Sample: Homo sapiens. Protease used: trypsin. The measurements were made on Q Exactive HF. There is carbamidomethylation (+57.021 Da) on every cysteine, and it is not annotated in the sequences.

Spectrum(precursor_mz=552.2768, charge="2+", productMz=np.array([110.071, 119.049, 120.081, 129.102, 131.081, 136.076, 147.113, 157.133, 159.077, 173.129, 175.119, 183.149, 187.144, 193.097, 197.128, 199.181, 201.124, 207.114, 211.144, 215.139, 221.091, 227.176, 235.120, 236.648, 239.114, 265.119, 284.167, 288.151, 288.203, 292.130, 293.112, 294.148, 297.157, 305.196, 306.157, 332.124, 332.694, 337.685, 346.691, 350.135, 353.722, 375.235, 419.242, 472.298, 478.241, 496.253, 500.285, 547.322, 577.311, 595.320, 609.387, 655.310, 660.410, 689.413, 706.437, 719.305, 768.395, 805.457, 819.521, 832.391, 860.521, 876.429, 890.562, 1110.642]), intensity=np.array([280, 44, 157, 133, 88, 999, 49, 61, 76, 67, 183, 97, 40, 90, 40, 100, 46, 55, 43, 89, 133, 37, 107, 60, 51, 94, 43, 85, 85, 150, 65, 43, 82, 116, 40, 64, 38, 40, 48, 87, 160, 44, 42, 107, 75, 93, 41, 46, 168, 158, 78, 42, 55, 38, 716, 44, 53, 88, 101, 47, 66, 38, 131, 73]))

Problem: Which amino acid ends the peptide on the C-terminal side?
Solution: Lysine, i.e. K.

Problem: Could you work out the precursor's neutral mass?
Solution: (m/z − 1.00728) × 2 = 1102.539 Da.

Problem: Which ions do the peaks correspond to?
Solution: 120.08 (F immonium), 129.10 (y1-H2O), 131.08 (a2), 136.08 (Y immonium), 147.11 (y1), 159.08 (b2), 294.15 (y2), 655.31 (y5-CH4SO), 719.31 (y5), 768.40 (y6-CH4SO), 832.39 (y6)

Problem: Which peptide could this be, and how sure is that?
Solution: SALLDFYM[+15.9949]K (0.99)

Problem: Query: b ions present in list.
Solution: b2.

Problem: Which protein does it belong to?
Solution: Stalled ribosome sensor GCN1 (GCN1, Q92616), residues 221 to 229.

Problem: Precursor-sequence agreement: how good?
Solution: That is an error of +2.0 ppm, since the calculated m/z is 552.2757.

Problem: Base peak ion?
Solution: At m/z 136.076 the ion is Y immonium, which denotes the immonium ion of tyrosine.